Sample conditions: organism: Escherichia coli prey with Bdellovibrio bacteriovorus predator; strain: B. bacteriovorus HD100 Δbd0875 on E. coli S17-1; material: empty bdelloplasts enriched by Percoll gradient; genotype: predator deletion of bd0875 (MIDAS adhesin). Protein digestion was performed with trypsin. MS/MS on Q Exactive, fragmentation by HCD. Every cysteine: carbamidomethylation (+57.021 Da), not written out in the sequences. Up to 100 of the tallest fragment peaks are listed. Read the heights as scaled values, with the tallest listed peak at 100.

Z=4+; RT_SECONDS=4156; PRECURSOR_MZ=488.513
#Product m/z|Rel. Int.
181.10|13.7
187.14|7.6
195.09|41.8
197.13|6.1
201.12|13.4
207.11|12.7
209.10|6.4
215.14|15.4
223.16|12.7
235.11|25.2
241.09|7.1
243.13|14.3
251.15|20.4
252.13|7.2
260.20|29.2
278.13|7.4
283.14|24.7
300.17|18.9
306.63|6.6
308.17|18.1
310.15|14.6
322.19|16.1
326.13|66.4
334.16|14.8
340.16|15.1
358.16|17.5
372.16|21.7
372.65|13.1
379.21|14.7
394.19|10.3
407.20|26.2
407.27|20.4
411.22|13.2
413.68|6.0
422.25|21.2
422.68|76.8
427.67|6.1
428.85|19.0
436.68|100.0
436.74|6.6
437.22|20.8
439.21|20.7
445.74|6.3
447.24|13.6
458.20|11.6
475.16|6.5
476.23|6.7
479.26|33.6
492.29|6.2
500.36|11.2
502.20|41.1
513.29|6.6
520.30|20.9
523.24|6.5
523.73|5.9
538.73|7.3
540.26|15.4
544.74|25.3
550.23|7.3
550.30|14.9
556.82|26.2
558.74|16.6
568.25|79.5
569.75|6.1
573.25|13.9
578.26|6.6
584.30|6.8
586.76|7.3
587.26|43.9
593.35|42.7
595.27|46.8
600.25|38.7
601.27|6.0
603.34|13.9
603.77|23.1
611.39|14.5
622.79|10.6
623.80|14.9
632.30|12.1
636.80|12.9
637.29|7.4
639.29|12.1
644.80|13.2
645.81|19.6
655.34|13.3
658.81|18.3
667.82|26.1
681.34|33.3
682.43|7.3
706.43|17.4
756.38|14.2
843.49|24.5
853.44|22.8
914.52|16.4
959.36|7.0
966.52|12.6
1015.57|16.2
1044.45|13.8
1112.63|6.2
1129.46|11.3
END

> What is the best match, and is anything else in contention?
MGHIELASPTAHIWFLK
Estimated confidence: 0.99
Lower-ranked matches: none close

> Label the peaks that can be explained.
[(260.20, "y2"), (407.27, "y3"), (593.35, "y4"), (706.43, "y5"), (843.49, "y6"), (422.25, "y6^2"), (914.52, "y7"), (1015.57, "y8"), (1112.63, "y9"), (556.82, "y9^2"), (326.13, "b3"), (439.21, "b4"), (568.25, "b5"), (681.34, "b6"), (411.22, "a4"), (540.26, "a5"), (308.17, "GHI internal"), (310.15, "TAH internal"), (322.19, "AHI internal"), (407.20, "PTAH internal"), (447.24, "IWF internal"), (584.30, "HIWF internal")]

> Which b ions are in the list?
b3, b4, b5 and b6.